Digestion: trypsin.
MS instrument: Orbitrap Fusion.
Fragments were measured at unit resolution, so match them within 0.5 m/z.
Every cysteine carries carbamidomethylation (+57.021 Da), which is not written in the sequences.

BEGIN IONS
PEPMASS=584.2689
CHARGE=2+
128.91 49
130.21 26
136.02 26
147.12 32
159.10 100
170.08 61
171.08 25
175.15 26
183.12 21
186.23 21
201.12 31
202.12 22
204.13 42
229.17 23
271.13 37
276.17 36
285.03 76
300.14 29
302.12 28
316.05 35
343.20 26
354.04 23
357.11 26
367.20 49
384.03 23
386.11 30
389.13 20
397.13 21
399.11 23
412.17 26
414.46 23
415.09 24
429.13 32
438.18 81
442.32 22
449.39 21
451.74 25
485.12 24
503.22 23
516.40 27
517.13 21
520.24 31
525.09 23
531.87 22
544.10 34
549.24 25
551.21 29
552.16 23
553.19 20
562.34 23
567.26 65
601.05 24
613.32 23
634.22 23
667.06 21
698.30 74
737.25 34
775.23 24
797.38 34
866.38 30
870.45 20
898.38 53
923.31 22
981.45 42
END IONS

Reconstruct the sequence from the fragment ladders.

For the precursor at m/z 584.2689 in charge state 2+, the neutral mass is 1166.523 Da.

y fragments, read from the C-terminus, starting with one water and one proton (19.018):
y1 147.12: +128.10 = K/Q
y2 204.13: +57.01 = G
y3 367.20: +163.07 = Y
y4 438.18: +70.98 = A
y5 567.26: +129.08 = E
y7 737.25: +169.99 = possibly A + V, or G + L/I
y8 866.38: +129.13 = E
y9 981.45: +115.07 = D
Step from the last y ion to MH+: 186.08 = W

Partial sequence: WDE[169.99 Da]EAYG(K/Q).

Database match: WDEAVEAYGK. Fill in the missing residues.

169.99 Da is AV, whose residues add up to 170.106.
The whole peptide comes to 1166.524 Da, against 1166.523 measured.

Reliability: confident, 99%
Fragment matches: 438.18 y4; 567.26 y5; 367.20 y3; 981.45 y9; 204.13 y2; 737.25 y7; 147.12 y1; 866.38 y8; 302.12 b2; 136.02 immonium Y; 549.24 y5-H2O